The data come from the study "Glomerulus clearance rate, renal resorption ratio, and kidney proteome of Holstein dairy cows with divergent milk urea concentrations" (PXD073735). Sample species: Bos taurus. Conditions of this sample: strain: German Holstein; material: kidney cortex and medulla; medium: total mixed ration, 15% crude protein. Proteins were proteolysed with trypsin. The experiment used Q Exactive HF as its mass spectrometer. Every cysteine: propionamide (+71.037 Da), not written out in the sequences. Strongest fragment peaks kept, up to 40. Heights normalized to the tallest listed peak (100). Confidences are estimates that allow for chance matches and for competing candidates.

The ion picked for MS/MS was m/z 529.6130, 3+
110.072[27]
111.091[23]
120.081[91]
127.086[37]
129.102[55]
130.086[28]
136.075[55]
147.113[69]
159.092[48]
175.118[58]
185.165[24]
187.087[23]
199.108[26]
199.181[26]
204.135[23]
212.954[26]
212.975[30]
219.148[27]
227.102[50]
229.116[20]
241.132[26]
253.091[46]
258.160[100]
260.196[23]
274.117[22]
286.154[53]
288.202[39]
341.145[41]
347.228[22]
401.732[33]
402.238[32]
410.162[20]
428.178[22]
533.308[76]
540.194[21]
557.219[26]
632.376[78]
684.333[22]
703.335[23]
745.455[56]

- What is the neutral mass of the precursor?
  Take the m/z, subtract 1.00728, multiply what remains by 3, and you get 1585.817 Da.

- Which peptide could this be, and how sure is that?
  WVPENSEIVWSIK
Chance of being right: 0.99

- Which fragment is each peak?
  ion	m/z
y1-H2O+	129.102
y1-NH3+	130.086
y1+	147.113
immonium W	159.092
a2+	258.160
y2+	260.196
b2+	286.154
int(PEN)	341.145
y3+	347.228
int(PENS)	428.178
y4+	533.308
int(PENSE)	557.219
y5+	632.376
y6+	745.455

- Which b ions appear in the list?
  b2.

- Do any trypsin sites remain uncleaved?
  No.

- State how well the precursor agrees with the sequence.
  Against the calculated m/z of 529.6120, the error is +2.0 ppm.

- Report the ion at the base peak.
  The peak at m/z 258.160 is a2+: the first 2 residues (WV), charge 1+, minus CO.